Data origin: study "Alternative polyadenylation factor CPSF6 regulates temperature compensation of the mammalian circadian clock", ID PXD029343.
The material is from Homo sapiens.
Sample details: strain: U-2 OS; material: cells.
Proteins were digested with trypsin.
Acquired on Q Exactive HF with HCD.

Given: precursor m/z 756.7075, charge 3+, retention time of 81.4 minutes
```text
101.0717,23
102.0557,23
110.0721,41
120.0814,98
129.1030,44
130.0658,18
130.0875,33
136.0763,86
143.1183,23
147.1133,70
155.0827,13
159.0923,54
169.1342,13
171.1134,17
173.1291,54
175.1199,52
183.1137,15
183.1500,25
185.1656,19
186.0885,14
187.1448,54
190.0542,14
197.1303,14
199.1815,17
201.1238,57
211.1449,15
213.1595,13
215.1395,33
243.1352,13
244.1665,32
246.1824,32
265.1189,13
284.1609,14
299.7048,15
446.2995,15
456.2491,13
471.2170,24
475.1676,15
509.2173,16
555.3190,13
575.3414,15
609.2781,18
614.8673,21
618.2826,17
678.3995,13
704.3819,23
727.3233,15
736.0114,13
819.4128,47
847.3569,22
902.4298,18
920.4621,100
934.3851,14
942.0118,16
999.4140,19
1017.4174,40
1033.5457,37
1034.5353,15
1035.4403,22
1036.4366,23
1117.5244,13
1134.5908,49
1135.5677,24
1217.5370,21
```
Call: WFHFNDSTVTLTDEETVVK - high, 99%
Formula: C103H150N24O34 | Monoisotopic mass: 2267.0746 Da | Error: +11.5 ppm | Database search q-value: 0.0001 | Protein match: Ubiquitin carboxyl-terminal hydrolase 3 (USP3, Q9Y6I4) | Protein positions: 482-500 | Observed mass: 2267.101 Da | Order taken from the database: W1-H3, N5-D6
Matched peaks: {"102.0557": "immonium E", "110.0721": "immonium H", "120.0814": "immonium F", "129.1030": "y1-H2O", "130.0875": "y1-NH3", "147.1133": "y1", "159.0923": "immonium W", "173.1291": "y3++", "183.1137": "int. TV-H2O", "201.1238": "int. TV", "215.1395": "y4-NH3++", "246.1824": "y2", "446.2995": "y4", "471.2170": "b3", "475.1676": "int. TDEE", "509.2173": "b8-H2O++", "575.3414": "y5", "609.2781": "b10-H2O++", "618.2826": "b4", "704.3819": "y6", "819.4128": "y7", "847.3569": "b6", "920.4621": "y8", "934.3851": "b7", "1017.4174": "b8-H2O", "1033.5457": "y9", "1035.4403": "b8", "1036.4366": "b8 iso1", "1134.5908": "y10", "1217.5370": "b10-H2O"}